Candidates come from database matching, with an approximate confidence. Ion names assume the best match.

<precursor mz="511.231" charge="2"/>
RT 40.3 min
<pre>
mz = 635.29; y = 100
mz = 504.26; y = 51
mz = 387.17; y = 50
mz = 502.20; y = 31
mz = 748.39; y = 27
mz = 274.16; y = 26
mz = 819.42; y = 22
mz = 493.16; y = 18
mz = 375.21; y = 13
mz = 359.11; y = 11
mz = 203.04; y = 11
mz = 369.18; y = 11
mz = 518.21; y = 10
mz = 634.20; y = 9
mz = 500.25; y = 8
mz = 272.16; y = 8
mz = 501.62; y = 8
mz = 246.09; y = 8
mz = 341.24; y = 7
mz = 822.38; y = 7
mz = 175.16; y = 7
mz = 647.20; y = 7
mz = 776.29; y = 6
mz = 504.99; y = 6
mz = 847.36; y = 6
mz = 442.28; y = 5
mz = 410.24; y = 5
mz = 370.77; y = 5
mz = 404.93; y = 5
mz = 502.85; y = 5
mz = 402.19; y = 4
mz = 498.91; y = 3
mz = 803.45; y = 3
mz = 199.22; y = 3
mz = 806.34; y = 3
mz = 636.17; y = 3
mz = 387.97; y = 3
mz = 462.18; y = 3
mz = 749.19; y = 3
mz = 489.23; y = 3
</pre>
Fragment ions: 203.04 b2, 274.16 b3, 369.18 b4-H2O, 375.21 y3, 387.17 b4, 410.24 y7++, 500.25 b5-H2O, 502.20 parent-H2O++, 504.26 y4, 518.21 b5, 635.29 y5, 636.17 y5 isotope, 647.20 b6, 748.39 y6, 749.19 y6 isotope, 776.29 b7, 819.42 y7, 847.36 b8
Sequence: SDALMEEAR, 99%
Calculated mass: 1020.4546 Da | Matched intensity: 75% | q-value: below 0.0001 | From protein: glutamate-1-semialdehyde 2,1-aminomutase (AB1Y20_012004, A0AB34IPD1) | Protein positions: 39-47 | Neutral mass: 1020.447 Da | Order not shown by the fragments: S1-D2

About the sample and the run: Material from Prymnesium parvum was analysed. Digestion protease: trypsin. These are CID spectra acquired on Orbitrap Fusion. MS2 resolution: low (0.5 m/z tolerance).